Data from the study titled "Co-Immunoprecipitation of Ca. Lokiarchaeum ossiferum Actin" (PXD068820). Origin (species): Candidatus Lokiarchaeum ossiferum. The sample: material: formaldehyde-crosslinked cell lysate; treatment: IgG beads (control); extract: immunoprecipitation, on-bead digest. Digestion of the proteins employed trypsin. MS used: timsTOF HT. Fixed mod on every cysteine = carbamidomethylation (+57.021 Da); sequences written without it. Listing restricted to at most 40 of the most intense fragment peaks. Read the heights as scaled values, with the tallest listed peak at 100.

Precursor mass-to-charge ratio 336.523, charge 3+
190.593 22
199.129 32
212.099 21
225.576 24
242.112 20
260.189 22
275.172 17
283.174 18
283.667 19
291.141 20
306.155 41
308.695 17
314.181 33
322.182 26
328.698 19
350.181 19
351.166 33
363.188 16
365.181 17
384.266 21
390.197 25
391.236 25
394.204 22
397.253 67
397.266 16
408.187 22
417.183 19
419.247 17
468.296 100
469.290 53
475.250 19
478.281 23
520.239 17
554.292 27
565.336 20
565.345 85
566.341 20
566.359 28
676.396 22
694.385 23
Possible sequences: {"GKQEPAHIK": 0.85}
Modified residues: none
Share of listed intensity explained: 36%
From protein: threonine--tRNA ligase (NEF87_001418, A0ABY6HNP2)
Location: 245-253
Observed mass: 1006.547 Da
Residues the ladder does not order: G1-Q3, H7-K9
Marked peaks: 199.129 -> y3^2+, 283.174 -> y5^2+, 306.155 -> b6^2+, 314.181 -> b3, 397.253 -> y3, 468.296 -> y4, 565.345 -> y5, 694.385 -> y6